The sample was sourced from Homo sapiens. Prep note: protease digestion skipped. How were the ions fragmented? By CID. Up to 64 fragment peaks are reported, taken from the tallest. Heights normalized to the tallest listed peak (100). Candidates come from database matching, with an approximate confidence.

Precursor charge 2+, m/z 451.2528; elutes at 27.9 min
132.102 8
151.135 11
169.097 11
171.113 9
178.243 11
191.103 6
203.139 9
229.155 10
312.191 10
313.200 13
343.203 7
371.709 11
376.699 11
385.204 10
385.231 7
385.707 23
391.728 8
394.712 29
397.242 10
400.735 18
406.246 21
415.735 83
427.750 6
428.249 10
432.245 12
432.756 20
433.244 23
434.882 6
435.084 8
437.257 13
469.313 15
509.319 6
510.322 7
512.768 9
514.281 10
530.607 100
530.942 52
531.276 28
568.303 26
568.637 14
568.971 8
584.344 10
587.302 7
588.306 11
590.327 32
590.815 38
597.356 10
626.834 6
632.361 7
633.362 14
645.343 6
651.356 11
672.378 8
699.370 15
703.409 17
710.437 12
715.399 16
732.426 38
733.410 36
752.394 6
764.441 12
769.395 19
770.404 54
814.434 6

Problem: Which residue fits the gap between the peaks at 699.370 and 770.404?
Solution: The interval measures 71.034 and matches alanine (A), residue mass 71.037.

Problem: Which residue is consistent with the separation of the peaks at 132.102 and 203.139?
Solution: The observed gap, 71.037, agrees with the residue mass of alanine (A), 71.037.

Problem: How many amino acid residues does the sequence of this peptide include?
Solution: 9 residues long.

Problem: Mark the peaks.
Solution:
| m/z | ion |
|---|---|
| 132.102 | y1 +L |
| 203.139 | y2 +A |
| 733.410 | y7 |
| 415.735 | y8^2+ +P |
| 169.097 | b2 +AP |
| 584.344 | b6 |
| 699.370 | b7 +D |
| 770.404 | b8 +A |
| 385.707 | b8^2+ |
| 715.399 | y7-H2O |
| 752.394 | b8-H2O |
| 376.699 | b8-H2O^2+ |

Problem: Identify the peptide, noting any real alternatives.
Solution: APSKVTDAL
Chance of being right: 99%